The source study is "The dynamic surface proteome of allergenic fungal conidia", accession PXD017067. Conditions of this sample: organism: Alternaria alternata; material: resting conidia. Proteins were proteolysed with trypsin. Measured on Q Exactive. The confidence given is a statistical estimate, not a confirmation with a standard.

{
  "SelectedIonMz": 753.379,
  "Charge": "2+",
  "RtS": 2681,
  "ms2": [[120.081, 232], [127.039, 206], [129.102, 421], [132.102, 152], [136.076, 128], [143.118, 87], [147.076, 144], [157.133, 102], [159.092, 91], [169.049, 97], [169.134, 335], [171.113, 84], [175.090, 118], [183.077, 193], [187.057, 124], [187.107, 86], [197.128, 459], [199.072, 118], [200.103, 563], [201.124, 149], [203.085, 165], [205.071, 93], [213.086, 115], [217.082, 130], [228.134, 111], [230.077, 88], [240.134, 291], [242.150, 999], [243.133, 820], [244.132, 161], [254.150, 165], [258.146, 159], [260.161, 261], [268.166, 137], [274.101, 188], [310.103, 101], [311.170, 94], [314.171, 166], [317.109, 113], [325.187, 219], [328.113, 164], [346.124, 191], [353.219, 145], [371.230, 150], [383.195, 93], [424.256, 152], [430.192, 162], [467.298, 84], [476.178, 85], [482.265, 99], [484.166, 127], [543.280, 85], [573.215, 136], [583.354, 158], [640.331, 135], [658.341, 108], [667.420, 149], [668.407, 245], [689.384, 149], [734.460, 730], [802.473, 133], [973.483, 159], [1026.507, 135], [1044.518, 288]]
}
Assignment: EKIESALSDAMAQL (confidence 0.99)
Modified residues: none
Molecular formula: C63H108N16O24S
Explained intensity: 34%
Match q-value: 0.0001
Precursor neutral mass: 1504.743 Da
Peptide ends: one end was not made by the enzyme
Order not fixed by the main ion series: E1-K2, E4-A6, L7-D9, M11-A12
Peak labels:
| m/z | ion |
|---|---|
| 132.102 | y1 |
| 240.134 | b2-H2O |
| 242.150 | y2-H2O |
| 243.133 | y2-NH3 |
| 258.146 | b2 |
| 260.161 | y2 |
| 274.101 | int. SDA |
| 314.171 | y3-NH3 |
| 353.219 | b3-H2O |
| 371.230 | b3 |
| 482.265 | b4-H2O |
| 640.331 | b6-H2O |
| 658.341 | b6 |
| 973.483 | b9 |
| 1026.507 | b10-H2O |
| 1044.518 | b10 |